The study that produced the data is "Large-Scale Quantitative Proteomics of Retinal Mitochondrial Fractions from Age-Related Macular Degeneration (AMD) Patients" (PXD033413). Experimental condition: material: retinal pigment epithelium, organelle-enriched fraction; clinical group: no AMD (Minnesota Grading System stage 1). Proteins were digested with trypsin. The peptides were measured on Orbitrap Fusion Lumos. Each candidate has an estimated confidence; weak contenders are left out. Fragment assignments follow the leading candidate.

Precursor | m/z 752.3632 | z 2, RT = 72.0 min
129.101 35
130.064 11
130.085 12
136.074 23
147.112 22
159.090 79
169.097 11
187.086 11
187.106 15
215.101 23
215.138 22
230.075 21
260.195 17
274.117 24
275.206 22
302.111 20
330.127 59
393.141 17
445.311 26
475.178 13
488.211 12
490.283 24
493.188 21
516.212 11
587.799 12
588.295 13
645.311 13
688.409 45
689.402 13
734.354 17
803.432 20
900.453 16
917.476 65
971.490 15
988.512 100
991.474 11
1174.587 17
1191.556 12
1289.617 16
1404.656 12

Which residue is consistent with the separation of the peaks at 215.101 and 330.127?
They sit 115.026 apart, and that matches aspartate (D) (residue mass 115.027).

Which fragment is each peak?
129.10 [y1-H2O], 130.09 [y1-NH3], 147.11 [y1], 159.09 [imm W], 187.11 [a2], 215.10 [b2], 230.08 [internal ND], 274.12 [internal DW-CO], 275.21 [y2], 302.11 [internal DW], 330.13 [b3], 445.31 [y4], 587.80 [y10²⁺], 645.31 [y11²⁺], 688.41 [y6], 803.43 [y7], 900.45 [y8-NH3], 917.48 [y8], 971.49 [y9-NH3], 988.51 [y9], 1174.59 [y10], 1289.62 [y11]

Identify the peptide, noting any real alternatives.
  VDDWANDGWGLKK [99%]

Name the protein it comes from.
Calnexin (CANX, P27824), residues 447 to 459.

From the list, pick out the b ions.
b2 and b3.